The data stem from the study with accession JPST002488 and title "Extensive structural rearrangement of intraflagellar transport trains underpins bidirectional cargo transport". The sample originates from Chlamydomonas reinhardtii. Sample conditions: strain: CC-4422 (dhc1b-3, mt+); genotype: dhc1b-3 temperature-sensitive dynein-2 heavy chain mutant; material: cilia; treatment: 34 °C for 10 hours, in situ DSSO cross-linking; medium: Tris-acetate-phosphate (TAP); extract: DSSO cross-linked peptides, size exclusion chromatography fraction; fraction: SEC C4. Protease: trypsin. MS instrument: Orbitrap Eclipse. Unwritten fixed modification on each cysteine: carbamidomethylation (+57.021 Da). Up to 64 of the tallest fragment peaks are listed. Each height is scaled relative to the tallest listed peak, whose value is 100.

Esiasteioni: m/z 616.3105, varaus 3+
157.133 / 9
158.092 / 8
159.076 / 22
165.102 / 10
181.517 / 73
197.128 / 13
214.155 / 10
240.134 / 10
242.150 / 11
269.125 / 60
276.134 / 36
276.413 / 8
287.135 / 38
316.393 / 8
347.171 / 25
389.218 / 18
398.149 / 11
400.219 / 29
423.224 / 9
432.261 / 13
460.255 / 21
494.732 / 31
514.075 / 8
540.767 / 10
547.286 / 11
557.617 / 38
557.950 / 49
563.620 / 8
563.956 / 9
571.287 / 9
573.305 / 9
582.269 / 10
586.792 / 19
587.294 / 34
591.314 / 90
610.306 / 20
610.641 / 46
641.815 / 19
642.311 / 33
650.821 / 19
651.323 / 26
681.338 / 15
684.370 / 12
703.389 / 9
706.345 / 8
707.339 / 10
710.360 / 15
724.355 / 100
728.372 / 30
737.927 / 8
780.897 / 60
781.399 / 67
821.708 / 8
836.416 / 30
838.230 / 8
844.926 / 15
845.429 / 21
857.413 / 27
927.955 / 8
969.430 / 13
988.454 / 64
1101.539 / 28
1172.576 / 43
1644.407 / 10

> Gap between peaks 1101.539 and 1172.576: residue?
Subtraction gives 71.037, which matches the residue mass of alanine (A) (71.037).

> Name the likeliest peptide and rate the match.
GTQLFQAIMEHPAFEK
Match confidence: almost certain

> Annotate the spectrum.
{"y3": 423.224, "y5": 591.314, "y6": 728.372, "y7": 857.413, "y8": 988.454, "y8²⁺": 494.732, "y9": 1101.539, "y10": 1172.576, "y10²⁺": 586.792, "y11²⁺": 650.821, "y12²⁺": 724.355, "y13²⁺": 780.897, "y14²⁺": 844.926, "y14³⁺": 563.620, "b2": 159.076, "b3": 287.135, "b4": 400.219, "b5": 547.286, "y5-H2O": 573.305, "y6-H2O": 710.360, "y11-H2O²⁺": 641.815, "y11-NH3²⁺": 642.311, "y14-NH3²⁺": 836.416, "b3-H2O": 269.125, "prec-H2O³⁺": 610.306, "internal-QL-CO": 214.155, "internal-QL": 242.150, "internal-FQ": 276.134, "internal-FQA": 347.171, "internal-QLF": 389.218, "internal-MEH": 398.149, "internal-LFQA": 460.255, "y14³⁺ isotope": 563.956, "y11²⁺ isotope": 651.323, "y13²⁺ isotope": 781.399, "y14²⁺ isotope": 845.429}